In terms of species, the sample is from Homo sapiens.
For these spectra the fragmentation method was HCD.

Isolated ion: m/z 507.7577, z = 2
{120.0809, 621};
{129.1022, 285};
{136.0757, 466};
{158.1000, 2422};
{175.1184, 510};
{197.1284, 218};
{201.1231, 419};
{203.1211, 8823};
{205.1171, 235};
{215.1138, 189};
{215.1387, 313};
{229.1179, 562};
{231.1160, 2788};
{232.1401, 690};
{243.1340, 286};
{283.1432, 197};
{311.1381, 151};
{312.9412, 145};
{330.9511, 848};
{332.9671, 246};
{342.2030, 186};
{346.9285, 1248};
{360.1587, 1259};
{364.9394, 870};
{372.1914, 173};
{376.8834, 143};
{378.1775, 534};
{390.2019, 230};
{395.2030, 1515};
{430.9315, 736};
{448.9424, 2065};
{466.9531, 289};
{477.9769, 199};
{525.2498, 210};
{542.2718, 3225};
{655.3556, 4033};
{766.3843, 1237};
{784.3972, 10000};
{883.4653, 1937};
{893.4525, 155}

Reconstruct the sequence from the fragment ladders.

Neutral mass 1013.501 Da (precursor m/z 507.7577, 2+).

With water plus a proton (19.018) as the starting point, the y ladder from the C-terminus reads:
y1 175.1184: +156.1006 = R
y2 232.1401: +57.0217 = G
y3 395.2030: +163.0629 = Y
y4 542.2718: +147.0688 = F
y5 655.3556: +113.0838 = L/I
y6 784.3972: +129.0416 = E
y7 883.4653: +99.0681 = V
Interval from the last y ion to the full peptide (MH+): 131.04 = M

From the N-terminus, the b series, with one proton (1.007) as its origin:
b2 231.1160: +230.1087 = a gap that could be E + T, or M + V
b3 360.1587: +129.0427 = E

The matched peptide is MVELFYGR, calculated mass 1013.500 Da. The mass differences alone cannot distinguish L from I.

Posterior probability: 99%
Peak assignments:
120.08,immonium F
136.08,immonium Y
175.12,y1
201.12,internal VE-28
203.12,a2
215.11,y2-17
215.14,internal EL-28
229.12,internal VE
231.12,b2
232.14,y2
243.13,internal EL
283.14,internal FY-28
311.14,internal FY
342.20,internal VEL
360.16,b3
372.19,internal ELF-18
378.18,y3-17
390.20,internal ELF
395.20,y3
525.25,y4-17
542.27,y4
655.36,y5
766.38,y6-18
784.40,y6
883.47,y7